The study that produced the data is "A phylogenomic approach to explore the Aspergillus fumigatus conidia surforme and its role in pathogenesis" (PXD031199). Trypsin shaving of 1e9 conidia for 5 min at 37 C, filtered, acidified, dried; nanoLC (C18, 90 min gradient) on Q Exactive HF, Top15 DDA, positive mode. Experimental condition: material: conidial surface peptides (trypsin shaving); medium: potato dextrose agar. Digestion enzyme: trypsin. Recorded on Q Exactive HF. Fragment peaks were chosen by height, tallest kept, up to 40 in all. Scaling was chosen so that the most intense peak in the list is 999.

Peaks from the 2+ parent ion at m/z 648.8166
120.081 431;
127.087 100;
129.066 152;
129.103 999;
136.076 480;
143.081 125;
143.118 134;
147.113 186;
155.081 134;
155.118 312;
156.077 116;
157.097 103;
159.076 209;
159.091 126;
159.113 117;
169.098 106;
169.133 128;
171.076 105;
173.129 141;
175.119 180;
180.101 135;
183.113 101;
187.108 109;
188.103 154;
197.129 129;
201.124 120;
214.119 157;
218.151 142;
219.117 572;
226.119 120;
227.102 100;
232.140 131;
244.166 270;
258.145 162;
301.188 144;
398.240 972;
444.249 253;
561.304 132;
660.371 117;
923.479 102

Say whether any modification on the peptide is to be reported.
Yes, the peptide carries oxidation on M1.

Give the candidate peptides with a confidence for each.
M[+15.9949]VQFDVYPGPK
Estimated probability: 99%

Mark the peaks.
{"147.113": "y1", "244.166": "y2", "301.188": "y3", "398.240": "y4", "561.304": "y5", "660.371": "y6", "129.103": "y1-H2O", "183.113": "b2-CH4SO", "219.117": "a2", "120.081": "imm F", "136.076": "imm Y"}

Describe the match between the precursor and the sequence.
The expected m/z is 648.8183, making the error -2.6 ppm.

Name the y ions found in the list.
y1, y2, y3, y4, y5 and y6.

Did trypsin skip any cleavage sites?
Zero.

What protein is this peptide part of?
Extracellular serine-rich protein, putative (AFUA_3G07870, Q4WX15, Aspergillus fumigatus), residues 233 to 243 (other genes whose proteins hold it: 1).